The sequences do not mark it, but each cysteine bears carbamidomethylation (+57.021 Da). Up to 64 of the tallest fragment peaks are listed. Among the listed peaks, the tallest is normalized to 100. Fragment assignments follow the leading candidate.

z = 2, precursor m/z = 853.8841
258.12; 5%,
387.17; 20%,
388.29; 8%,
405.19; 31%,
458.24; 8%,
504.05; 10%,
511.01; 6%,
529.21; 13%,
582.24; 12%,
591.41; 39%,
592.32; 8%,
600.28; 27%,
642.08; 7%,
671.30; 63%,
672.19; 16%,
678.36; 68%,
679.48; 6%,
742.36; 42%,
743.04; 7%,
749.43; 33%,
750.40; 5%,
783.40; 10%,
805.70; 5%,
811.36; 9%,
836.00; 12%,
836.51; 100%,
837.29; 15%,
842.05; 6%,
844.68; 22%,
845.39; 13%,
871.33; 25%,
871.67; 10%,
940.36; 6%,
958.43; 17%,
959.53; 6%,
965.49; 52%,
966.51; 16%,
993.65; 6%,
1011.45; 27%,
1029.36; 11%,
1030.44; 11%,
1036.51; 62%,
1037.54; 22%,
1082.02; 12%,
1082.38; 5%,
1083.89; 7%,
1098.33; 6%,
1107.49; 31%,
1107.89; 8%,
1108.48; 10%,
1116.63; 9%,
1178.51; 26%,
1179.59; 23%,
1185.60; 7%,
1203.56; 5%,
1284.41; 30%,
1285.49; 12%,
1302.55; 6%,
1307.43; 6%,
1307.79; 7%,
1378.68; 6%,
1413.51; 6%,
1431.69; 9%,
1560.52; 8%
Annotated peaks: 405.19 -> y3 +EEK, 591.41 -> y5 +SV, 678.36 -> y6 +S, 749.43 -> y7 +A, 836.51 -> y8 +S, 965.49 -> y9 +E, 1036.51 -> y10 +A, 1107.49 -> y11 +A, 1178.51 -> y12 +A, 1378.68 -> y14 +AE, 529.21 -> b6, 600.28 -> b7 +A, 671.30 -> b8 +A, 742.36 -> b9 +A, 871.33 -> b10 +E, 958.43 -> b11 +S, 1029.36 -> b12 +A, 1116.63 -> b13 +S, 1203.56 -> b14 +S, 1302.55 -> b15 +V, 1431.69 -> b16 +E, 258.12 -> y2-18, 387.17 -> y3-18, 582.24 -> b7-18, 940.36 -> b11-18, 1011.45 -> b12-18, 1185.60 -> b14-18, 1413.51 -> b16-18, 844.68 -> parent-18^2, 592.32 -> y5 13C, 672.19 -> b8 13C, 679.48 -> y6 13C, 750.40 -> y7 13C, 959.53 -> b11 13C, 966.51 -> y9 13C, 1037.54 -> y10 13C, 1179.59 -> y12 13C
Matches:
1. AAADAEAAAESASSVEEK | 99%
PTMs: none
Calculated monoisotopic mass: 1705.7643 Da
Matched intensity: 78%
Bonds covered: 12 of 17
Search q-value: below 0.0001

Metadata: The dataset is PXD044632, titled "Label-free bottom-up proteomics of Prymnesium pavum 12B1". Species sampled: Prymnesium parvum. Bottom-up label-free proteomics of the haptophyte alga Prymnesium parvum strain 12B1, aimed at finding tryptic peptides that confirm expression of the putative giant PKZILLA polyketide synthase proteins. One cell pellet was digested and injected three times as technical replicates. Protein cleavage by trypsin. Run on Orbitrap Fusion, fragmented with CID. Low-resolution MS/MS; allow 0.5 m/z on fragment masses.